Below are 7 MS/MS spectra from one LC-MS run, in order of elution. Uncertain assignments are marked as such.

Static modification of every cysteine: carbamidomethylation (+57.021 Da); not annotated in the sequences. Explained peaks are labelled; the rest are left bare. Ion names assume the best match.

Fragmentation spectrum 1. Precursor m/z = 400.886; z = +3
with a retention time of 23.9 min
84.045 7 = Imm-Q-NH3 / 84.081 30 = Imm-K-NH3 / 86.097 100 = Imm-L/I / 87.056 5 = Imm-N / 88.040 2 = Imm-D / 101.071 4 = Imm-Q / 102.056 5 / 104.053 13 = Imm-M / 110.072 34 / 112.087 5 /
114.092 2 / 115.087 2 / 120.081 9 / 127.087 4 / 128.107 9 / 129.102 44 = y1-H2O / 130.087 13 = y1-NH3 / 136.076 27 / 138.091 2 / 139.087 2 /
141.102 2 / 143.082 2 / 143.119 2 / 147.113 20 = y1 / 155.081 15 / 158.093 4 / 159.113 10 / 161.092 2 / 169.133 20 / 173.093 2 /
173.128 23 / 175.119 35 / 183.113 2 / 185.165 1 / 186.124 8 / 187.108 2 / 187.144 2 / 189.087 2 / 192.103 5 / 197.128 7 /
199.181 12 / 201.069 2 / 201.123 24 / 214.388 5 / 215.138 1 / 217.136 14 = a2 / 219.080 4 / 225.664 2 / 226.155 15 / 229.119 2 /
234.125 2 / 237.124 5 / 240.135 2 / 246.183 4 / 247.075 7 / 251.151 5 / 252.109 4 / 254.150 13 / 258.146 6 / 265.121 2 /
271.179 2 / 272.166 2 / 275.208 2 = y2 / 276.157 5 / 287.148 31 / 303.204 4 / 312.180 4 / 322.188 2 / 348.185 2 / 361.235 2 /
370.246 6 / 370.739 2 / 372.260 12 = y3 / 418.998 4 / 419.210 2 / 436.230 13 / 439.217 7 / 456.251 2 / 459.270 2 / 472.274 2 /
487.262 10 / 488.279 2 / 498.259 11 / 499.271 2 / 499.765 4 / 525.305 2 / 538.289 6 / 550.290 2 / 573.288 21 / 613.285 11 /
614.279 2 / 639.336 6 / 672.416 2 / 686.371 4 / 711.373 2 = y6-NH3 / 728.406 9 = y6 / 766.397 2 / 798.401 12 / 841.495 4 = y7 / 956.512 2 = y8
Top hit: IMDLNNQPKK, 85%; or something unlisted, 15%

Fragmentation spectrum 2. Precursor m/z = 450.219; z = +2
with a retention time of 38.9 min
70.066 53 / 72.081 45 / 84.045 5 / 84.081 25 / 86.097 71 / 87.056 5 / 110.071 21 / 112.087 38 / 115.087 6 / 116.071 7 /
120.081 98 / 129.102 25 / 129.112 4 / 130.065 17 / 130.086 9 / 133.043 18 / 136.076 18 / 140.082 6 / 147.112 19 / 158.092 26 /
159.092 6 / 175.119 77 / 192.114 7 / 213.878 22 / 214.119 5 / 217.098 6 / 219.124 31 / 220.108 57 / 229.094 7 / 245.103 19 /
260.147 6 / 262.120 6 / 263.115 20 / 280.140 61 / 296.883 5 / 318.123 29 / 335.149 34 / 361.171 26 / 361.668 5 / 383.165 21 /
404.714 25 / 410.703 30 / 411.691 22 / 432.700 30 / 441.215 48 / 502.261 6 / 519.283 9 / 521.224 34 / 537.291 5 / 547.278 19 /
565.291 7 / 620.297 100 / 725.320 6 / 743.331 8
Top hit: not identified

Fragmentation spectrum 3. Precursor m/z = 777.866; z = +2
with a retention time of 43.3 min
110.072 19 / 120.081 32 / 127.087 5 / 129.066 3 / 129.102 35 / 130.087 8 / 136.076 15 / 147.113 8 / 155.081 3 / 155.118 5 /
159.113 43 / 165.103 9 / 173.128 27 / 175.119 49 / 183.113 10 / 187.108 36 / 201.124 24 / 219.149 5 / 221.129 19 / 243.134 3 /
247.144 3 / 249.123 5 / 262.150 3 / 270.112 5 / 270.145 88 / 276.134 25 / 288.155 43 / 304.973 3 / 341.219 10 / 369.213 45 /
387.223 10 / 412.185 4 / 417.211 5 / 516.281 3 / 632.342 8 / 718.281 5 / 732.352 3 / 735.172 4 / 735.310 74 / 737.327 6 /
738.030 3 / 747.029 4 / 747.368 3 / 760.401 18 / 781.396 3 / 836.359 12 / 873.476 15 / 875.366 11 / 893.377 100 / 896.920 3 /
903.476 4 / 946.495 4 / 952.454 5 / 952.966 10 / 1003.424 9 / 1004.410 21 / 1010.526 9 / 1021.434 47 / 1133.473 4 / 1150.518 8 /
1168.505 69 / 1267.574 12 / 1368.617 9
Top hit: unidentified

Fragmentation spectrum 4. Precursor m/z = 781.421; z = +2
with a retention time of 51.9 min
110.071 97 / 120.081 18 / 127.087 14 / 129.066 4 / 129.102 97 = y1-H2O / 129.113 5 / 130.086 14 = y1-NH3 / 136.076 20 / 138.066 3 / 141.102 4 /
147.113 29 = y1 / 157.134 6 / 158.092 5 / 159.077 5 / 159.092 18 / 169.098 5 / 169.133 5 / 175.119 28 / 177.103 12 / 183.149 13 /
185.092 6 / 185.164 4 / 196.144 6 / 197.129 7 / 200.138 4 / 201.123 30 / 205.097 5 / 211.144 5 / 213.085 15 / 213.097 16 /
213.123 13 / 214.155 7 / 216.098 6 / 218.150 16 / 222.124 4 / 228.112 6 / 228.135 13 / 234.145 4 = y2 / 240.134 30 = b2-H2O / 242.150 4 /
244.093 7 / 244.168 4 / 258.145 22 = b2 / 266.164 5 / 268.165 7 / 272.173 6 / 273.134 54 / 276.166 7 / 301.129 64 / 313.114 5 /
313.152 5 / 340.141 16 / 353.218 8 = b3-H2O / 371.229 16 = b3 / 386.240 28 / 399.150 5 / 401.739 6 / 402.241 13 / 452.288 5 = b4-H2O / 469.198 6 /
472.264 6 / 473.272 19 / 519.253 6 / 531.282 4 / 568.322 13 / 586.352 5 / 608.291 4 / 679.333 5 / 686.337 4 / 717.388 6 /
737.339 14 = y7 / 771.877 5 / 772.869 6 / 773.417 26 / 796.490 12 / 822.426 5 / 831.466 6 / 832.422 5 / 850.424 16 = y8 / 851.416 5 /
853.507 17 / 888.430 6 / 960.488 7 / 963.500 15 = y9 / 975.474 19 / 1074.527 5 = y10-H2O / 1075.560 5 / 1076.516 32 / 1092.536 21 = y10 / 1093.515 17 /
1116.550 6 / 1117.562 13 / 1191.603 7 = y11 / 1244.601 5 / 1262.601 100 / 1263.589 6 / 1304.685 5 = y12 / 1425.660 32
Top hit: EKLVEILSEEGTSK, 98%
Probable co-eluting peptide: HYWTSDIEENIR [z=2] - 175.119 [y1]; 301.129 [b2]; 773.417 [y6]; 975.474 [y8]; 1076.516 [y9]; 1262.601 [y10]; 1425.660 [y11]

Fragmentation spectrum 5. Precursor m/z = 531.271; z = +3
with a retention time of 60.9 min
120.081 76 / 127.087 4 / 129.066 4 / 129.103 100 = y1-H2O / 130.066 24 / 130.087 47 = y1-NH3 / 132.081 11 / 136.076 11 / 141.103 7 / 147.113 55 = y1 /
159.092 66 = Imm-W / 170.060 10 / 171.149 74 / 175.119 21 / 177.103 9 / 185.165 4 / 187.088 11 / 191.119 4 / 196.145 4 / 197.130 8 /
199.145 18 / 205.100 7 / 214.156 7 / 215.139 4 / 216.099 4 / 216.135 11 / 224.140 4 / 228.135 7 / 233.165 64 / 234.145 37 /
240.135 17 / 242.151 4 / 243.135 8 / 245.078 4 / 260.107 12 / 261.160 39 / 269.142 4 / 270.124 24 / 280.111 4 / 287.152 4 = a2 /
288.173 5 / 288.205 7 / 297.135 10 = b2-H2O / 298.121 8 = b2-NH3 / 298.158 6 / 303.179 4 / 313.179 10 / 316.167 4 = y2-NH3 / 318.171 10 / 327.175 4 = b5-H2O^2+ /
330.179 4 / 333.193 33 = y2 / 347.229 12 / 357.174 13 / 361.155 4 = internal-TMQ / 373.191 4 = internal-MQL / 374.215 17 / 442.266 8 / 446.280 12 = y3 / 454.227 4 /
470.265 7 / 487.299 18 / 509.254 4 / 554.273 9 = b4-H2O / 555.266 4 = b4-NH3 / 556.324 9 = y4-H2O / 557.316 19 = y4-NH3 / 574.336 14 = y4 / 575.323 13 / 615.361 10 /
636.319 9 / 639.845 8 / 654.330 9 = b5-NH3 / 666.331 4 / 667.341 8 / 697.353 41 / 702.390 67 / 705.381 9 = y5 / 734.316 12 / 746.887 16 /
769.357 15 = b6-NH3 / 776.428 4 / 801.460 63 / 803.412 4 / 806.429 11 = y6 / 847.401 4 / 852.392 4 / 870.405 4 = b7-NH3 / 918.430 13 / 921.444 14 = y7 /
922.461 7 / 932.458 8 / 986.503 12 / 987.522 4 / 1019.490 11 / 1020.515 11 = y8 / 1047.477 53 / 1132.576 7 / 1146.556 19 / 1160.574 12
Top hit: QWEKVDTMQLWK, 99%
Probable co-eluting peptide: FLVSQLAAGR [z=2] - 175.119 [y1]; 261.160 [b2]; 303.179 [y3]; 374.215 [y4]; 487.299 [y5]; 575.323 [b5]; 615.361 [y6]; 702.390 [y7]; 801.460 [y8]

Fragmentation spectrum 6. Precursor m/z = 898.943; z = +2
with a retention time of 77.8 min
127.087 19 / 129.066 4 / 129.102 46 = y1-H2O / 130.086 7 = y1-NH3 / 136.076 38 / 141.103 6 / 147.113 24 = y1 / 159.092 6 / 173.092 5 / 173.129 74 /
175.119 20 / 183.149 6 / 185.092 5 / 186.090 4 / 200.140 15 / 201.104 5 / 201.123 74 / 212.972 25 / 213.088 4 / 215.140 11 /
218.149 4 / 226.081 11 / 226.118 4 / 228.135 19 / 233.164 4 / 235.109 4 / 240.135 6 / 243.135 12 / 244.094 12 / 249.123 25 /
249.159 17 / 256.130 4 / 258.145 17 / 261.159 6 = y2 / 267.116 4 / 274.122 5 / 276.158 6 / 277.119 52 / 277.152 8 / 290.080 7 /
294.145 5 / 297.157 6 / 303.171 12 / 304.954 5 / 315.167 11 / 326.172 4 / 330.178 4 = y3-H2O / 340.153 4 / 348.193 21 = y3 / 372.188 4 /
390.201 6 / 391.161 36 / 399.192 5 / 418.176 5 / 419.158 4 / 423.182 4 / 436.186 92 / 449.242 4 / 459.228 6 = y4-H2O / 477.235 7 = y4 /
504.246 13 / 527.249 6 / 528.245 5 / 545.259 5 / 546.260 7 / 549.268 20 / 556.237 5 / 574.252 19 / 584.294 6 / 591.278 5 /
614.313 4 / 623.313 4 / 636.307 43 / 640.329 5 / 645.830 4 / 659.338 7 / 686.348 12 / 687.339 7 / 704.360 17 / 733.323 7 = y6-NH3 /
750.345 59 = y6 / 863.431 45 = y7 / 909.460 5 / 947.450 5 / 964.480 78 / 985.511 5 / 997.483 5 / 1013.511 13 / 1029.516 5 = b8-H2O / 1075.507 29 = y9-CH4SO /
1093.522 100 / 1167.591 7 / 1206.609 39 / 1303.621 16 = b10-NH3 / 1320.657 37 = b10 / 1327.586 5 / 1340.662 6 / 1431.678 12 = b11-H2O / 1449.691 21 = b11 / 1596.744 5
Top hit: KRMELEM[+15.9949]LCLESNK, 35%; or KRM[+15.9949]ELEMLCLESNK, 15%; or something unlisted, 50%

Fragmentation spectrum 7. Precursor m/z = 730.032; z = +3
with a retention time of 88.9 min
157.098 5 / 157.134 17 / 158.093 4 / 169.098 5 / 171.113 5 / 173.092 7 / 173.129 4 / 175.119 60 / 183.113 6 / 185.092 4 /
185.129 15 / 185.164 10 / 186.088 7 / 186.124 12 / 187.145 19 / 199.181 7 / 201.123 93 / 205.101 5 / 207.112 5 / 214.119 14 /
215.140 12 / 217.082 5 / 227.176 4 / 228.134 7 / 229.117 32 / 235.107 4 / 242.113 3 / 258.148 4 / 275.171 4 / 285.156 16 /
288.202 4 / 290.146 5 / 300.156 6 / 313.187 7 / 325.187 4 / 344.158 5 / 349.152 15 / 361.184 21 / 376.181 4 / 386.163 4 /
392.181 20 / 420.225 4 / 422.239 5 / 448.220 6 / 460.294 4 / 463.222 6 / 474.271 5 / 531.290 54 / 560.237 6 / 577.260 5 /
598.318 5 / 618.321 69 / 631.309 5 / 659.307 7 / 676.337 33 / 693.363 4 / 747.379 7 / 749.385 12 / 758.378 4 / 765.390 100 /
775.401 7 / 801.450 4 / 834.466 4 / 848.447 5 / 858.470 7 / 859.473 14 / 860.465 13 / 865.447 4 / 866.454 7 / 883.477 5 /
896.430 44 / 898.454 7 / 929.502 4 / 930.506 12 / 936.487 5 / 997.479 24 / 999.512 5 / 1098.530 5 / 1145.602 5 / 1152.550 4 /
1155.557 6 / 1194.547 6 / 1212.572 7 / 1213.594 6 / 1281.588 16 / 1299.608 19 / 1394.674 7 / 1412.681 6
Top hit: unidentified
Some peaks fit a peptide that may have been co-isolated: DLYANVVLSGGTTMFSGIADR [z=3] - 175.119 [y1]; 229.117 [b2]; 290.146 [y2]; 361.184 [y3]; 392.181 [b3]; 463.222 [b4]; 474.271 [y4]; 531.290 [y5]; 577.260 [b5]; 618.321 [y6]; 765.390 [y7]; 775.401 [b7]; 896.430 [y8]; 997.479 [y9]; 1098.530 [y10]; 1212.572 [y12]; 1299.608 [y13]; 1412.681 [y14]

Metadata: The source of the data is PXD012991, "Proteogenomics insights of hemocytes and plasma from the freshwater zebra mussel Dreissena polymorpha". The sample analysed here came from Dreissena polymorpha. Proteogenomic study of zebra mussel hemolymph combining RNA-seq-derived protein databases with shotgun proteomics to discover immune proteins in hemocytes and plasma. Four hemolymph-derived protein samples were analysed. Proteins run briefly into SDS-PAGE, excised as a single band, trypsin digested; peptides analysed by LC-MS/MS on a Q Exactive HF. Protease used: trypsin.